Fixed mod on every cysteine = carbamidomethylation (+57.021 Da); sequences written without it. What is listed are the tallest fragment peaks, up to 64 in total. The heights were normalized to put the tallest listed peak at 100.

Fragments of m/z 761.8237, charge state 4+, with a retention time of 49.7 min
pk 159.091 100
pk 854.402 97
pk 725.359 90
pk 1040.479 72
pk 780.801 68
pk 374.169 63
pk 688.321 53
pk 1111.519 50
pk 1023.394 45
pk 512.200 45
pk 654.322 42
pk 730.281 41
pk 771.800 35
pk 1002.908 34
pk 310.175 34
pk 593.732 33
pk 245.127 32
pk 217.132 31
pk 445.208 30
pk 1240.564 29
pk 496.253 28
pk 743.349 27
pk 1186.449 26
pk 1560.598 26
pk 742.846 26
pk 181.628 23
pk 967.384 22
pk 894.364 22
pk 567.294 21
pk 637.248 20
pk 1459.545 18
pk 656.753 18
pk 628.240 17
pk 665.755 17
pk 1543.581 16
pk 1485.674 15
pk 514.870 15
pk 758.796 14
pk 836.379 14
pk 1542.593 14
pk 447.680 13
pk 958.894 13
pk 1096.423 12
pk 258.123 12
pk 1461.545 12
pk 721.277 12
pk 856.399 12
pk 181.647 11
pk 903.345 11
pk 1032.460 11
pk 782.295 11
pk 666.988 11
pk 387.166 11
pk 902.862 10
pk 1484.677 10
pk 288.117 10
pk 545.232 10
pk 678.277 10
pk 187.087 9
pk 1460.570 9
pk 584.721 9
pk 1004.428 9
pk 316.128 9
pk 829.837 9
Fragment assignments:
310.175  y2 +YK
496.253  y3 +W
567.294  y4 +A
654.322  y5 +S
725.359  y6 +A
854.402  y7 +E
1040.479  y8 +W
1111.519  y9 +A
1240.564  y10 +E
1484.677  y12 +PF
742.846  y12^2
678.277  b6
447.680  b8^2 +SE
1023.394  b9 +E
512.200  b9^2
1186.449  b10 +Y
593.732  b10^2
637.248  b11^2 +S
665.755  b12^2 +G
1459.545  b13 +E
730.281  b13^2
1560.598  b14 +T
780.801  b14^2
902.862  b16^2 +PF
967.384  b17^2 +E
1002.908  b18^2 +A
584.721  b10-H2O^2
628.240  b11-H2O^2
656.753  b12-H2O^2
721.277  b13-H2O^2
1542.593  b14-H2O
771.800  b14-H2O^2
217.132  int. PF-CO
245.127  int. PF
258.123  int. AW
288.117  int. GET
316.128  int. WE
374.169  int. PFE
387.166  int. EAW
445.208  int. PFEA
159.091  W immonium
743.349  y12^2 M+1
1485.674  y12 M+1
Possible identities:
#1 AHTHACSEEYSGETPFEAWEASAWYK	firm
Mods: only the fixed ones
Chemical formula: C136H182N34O45S
Taxon: Saccharomyces cerevisiae
Stretches of unproven order: A1-C6, S7-E8, P15-F16, Y25-K26

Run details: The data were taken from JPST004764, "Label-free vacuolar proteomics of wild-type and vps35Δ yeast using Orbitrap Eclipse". Sample from Saccharomyces cerevisiae. The sample: strain: BY4741; material: isolated vacuoles; genotype: vps35 deletion; time: stationary phase. The digest was prepared with trypsin. Instrument = Orbitrap Eclipse; fragmentation = HCD.